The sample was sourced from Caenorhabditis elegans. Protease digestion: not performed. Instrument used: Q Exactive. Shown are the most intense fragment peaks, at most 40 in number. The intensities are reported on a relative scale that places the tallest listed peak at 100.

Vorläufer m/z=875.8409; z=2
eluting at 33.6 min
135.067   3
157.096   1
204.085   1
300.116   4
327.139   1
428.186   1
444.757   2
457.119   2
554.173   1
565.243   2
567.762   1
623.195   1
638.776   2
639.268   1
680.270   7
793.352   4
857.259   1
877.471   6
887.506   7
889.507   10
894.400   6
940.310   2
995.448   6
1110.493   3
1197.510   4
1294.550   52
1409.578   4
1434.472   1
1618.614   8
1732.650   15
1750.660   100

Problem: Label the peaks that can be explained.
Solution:
* 327.139 = y3 +GHN
* 428.186 = y4 +T
* 565.243 = y5 +H
* 680.270 = y6 +D
* 793.352 = y7 +I
* 894.400 = y8 +T
* 995.448 = y9 +T
* 1197.510 = y11 +SD
* 1294.550 = y12 +P
* 1409.578 = y13 +D
* 457.119 = b4
* 554.173 = b5 +P
* 1618.614 = b15
* 638.776 = y12-18^2
* 639.268 = y12-17^2
* 623.195 = b6-18
* 940.310 = b9-18
* 1750.660 = precursor
* 300.116 = int DPS

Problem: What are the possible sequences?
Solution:
1) (pyro)-QDDDPSDTTIDHTGHN - 0.99

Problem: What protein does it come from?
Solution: Filaggrin-like (CELE_F40F8.5, H2L2A2), residues 330 to 345.

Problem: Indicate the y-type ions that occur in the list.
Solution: y3, y4, y5, y6, y7, y8, y9, y11, y12 and y13.

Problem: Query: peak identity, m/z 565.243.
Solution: Identity of m/z 565.243: y5 - the last 5 residues (HTGHN), charge 1+.